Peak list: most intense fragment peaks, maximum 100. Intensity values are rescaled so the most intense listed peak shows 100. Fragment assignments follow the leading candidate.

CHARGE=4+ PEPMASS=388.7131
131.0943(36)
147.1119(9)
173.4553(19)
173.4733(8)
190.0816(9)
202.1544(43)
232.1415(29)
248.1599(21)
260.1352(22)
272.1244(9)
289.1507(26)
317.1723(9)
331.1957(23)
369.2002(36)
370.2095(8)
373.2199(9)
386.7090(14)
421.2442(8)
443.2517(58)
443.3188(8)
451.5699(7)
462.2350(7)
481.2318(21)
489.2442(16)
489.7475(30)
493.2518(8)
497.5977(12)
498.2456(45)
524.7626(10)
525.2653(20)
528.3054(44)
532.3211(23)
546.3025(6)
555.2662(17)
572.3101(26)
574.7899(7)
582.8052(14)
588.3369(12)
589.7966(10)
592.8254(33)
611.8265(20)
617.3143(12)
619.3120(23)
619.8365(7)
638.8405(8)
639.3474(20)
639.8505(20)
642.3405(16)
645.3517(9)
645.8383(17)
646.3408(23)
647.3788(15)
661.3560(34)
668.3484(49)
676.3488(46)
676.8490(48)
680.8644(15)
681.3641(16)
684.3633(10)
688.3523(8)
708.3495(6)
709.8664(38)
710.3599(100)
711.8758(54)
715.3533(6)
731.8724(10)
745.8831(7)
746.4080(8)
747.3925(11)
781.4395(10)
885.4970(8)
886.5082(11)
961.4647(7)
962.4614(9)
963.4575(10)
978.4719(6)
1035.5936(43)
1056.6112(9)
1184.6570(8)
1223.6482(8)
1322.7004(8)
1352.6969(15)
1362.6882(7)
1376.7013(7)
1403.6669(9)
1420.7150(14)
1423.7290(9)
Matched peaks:
m/z 147.11: y1 +K
m/z 248.16: y2 +T
m/z 684.36: y6
m/z 131.09: z1 +K
m/z 232.14: z2 +T
m/z 369.20: z3 +H
m/z 498.25: z4 +E
m/z 555.27: z5 +G
m/z 668.35: z6 +L
m/z 781.44: z7 +I
m/z 546.30: z10^2 +GRP
m/z 611.83: z11^2 +M
m/z 676.35: z12^2 +E
m/z 202.15: c2 +IA
m/z 331.20: c3 +E
m/z 462.24: c4 +M
m/z 386.71: c7^2 +GRP
m/z 885.50: c8 +I
m/z 443.25: c8^2
m/z 528.31: c10^2 +LG
m/z 1184.66: c11 +E
m/z 592.83: c11^2
m/z 661.36: c12^2 +H
m/z 711.88: c13^2 +T
m/z 370.21: z3+H
m/z 1035.59: z9+H
m/z 1223.65: z11+H
m/z 1352.70: z12+H
m/z 1423.73: z13+H
m/z 676.85: z12^2 isotope
Proposed peptides:
1. IAEMGRPILGEHTK: 0.99
Modifications: none
Elemental formula: C67H114N20O20S
Theoretical neutral mass: 1550.8239 Da
Matched intensity: 49%
Cleavages seen: 10 of 13
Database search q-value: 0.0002
Precursor neutral mass: 1550.823 Da

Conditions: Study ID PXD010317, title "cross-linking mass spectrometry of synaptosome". This one is from Mus musculus. Recorded for this sample: run type: fraction series; strain: C57BL/6; material: hippocampus; extract: synaptosome fraction; treatment: DSSO cross-linking; fraction: SCX fraction 18. Proteins were cut into peptides with trypsin. Recorded with ETD fragmentation (instrument: LTQ Orbitrap Elite).